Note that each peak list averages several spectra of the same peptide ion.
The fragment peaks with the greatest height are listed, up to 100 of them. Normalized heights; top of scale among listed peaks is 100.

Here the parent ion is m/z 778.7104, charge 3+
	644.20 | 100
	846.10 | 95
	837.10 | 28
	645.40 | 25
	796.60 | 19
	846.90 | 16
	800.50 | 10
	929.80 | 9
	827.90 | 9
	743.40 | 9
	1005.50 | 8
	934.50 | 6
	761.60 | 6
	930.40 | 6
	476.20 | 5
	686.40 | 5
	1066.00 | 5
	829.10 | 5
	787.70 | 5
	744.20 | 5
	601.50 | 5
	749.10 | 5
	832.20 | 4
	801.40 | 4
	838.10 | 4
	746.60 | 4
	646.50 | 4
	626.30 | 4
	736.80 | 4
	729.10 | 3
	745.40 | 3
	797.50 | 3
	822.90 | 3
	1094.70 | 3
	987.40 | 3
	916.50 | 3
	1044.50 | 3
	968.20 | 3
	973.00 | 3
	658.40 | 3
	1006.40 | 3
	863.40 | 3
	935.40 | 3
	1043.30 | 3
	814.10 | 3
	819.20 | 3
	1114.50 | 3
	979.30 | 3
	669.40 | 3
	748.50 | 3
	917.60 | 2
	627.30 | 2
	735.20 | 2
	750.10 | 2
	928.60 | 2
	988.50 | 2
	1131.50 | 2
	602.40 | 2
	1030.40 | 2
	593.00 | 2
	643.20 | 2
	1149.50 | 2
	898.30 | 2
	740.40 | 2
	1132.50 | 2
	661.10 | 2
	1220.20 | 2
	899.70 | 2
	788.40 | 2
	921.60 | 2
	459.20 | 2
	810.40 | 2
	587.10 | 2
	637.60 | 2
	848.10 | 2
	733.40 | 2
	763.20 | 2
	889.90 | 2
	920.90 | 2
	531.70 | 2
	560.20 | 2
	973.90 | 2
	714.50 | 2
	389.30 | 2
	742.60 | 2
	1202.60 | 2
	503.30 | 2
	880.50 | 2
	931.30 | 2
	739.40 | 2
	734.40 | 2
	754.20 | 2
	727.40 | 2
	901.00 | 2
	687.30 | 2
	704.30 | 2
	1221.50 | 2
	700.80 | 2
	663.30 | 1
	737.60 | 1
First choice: QTTQTTTTAAGSAADQGVPASGQGK, probability 99%
Formula: C93H156N30O40
Calculated mass: 2333.1095 Da
Explained intensity: 55%
Cleavages seen: 9 of 24
Protein match: Membrane protein insertase YidC (yidC, P25714)
Residues: 35-59
Species: Escherichia coli
Fragment ions: [(476.20, "y(5)"), (644.20, "y(7)"), (743.40, "y(8)"), (800.50, "y(9)"), (1114.50, "y(12)"), (863.40, "b(8)"), (934.50, "b(9)"), (1005.50, "b(10)"), (1149.50, "b(12)"), (796.60, "b(17)(2+)"), (846.10, "b(18)(2+)"), (626.30, "y(7)-H2O"), (1131.50, "b(12)-H2O"), (837.10, "b(18)-H2O(2+)"), (929.80, "b(20)(2+) or y(21)-H2O(2+)"), (801.40, "y(9) iso1"), (935.40, "b(9) iso1"), (1006.40, "b(10) iso1")]

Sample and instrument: The sample is from Escherichia coli. Fragmented using CID. Expect fragment mass errors of up to 0.5 m/z.